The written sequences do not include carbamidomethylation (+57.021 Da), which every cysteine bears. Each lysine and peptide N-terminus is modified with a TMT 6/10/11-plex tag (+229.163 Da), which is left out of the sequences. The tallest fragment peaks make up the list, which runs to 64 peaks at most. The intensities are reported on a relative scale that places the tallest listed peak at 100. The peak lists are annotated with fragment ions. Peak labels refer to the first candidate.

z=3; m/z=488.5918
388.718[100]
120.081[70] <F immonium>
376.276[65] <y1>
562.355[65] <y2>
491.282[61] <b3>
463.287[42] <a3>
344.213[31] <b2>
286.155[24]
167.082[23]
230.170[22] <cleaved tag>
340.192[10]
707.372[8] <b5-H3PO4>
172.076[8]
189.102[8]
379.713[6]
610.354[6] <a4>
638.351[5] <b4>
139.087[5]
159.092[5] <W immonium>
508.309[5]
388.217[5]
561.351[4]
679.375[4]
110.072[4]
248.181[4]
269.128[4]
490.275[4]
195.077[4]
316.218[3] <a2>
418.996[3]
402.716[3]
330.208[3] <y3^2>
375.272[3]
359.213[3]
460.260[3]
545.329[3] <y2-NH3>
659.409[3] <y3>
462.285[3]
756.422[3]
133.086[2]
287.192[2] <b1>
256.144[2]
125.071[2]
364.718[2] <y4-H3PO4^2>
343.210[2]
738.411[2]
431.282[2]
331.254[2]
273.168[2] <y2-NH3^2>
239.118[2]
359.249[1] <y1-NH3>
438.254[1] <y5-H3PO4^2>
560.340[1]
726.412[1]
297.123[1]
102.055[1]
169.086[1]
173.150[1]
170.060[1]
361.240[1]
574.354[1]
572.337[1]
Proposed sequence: GGFFS[+79.9663]PWK
Estimated probability: 99%
Chemical formula: C63[13C]8H101N12[15N]2O17P; Neutral mass: 1462.754 Da; Order not fixed by the main ion series: none

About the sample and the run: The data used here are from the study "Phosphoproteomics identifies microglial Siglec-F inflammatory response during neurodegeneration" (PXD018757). The sample originates from Mus musculus. Proteins were proteolysed with trypsin. For these spectra the fragmentation method was HCD.